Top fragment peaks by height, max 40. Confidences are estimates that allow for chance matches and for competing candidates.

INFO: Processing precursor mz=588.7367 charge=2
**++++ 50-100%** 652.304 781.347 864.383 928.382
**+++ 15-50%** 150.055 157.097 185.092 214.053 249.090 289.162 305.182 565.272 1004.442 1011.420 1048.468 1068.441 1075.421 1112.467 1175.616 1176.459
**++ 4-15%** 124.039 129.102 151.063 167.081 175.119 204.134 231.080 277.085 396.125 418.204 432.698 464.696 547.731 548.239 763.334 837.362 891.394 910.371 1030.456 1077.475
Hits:
  TM[Oxidation]M[Oxidation]ESFENR, 99%
Chemical formula: C46H73N13O19S2 | Precursor error: +0.1 ppm | Explained intensity: 62% | Precursor neutral mass: 1175.459 Da
Peak assignments: 175.119 y1, 185.092 b2-CH4SO, 231.080 b2-H2O, 249.090 b2, 277.085 internal M[Oxidation]E, 289.162 y2, 396.125 b3, 418.204 y3, 432.698 y7-CH4SO^2, 464.696 y7^2, 565.272 y4, 652.304 y5, 763.334 y6-H2O, 781.347 y6, 864.383 y7-CH4SO, 910.371 y7-H2O, 928.382 y7, 1011.420 y8-CH4SO, 1075.421 y8, 1176.459 prec

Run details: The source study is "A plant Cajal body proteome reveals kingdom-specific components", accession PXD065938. Species: Nicotiana benthamiana. The study isolates plant Cajal bodies from Nicotiana benthamiana leaves by fluorescence-activated nuclei and particle sorting of coilin-GFP-labelled particles and profiles them by label-free proteomics against nuclear input and negative-control samples. TurboID proximity labelling with Cajal body proteins as baits, against free TurboID, complements the isolated proteome. The deposited runs are search-engine peak list partitions, each pooling spectra from all samples of one experiment. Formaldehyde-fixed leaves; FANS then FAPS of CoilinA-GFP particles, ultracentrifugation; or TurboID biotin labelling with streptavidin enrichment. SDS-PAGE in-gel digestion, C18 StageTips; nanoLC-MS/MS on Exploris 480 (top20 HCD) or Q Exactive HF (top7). Sample conditions: material: leaf nuclear fractions and isolated Cajal bodies; extract: fluorescence-activated sorted nuclei and particles, crosslink reversed; method: label-free, Orbitrap Exploris 480, top20 HCD; pooled peak list. Protease used: trypsin. The software merged each recognised isotope cluster into one peak at charge 1.